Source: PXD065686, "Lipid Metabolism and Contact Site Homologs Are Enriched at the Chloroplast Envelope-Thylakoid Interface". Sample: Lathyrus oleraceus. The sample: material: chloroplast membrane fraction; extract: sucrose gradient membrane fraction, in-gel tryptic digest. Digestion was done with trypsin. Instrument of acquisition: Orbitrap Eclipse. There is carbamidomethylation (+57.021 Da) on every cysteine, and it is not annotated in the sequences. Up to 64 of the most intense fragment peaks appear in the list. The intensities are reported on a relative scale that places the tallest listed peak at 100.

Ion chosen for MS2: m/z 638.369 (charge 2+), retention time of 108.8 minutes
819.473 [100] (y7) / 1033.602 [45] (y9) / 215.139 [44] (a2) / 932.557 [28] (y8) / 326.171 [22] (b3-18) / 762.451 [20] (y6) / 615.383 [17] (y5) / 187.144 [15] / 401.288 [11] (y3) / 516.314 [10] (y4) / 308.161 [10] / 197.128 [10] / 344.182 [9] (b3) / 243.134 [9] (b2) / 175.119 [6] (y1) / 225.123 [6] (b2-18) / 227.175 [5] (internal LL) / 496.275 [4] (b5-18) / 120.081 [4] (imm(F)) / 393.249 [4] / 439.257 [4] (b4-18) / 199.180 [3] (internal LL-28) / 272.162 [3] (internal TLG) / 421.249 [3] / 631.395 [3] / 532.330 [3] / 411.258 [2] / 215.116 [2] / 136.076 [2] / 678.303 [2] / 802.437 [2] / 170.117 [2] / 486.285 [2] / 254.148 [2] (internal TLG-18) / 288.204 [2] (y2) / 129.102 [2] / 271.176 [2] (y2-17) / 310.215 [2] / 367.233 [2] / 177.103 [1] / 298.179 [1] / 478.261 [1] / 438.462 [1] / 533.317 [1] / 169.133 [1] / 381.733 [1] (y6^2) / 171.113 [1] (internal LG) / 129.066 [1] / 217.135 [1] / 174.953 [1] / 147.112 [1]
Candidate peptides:
1) EITLGFVDLLR	confident, 99%
Modified residues: none
Formula: C59H98N14O17
Theoretical neutral mass: 1274.7234 Da
Cleavages seen: 9 of 10
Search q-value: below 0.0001
Order not fixed by the main ion series: E1-I2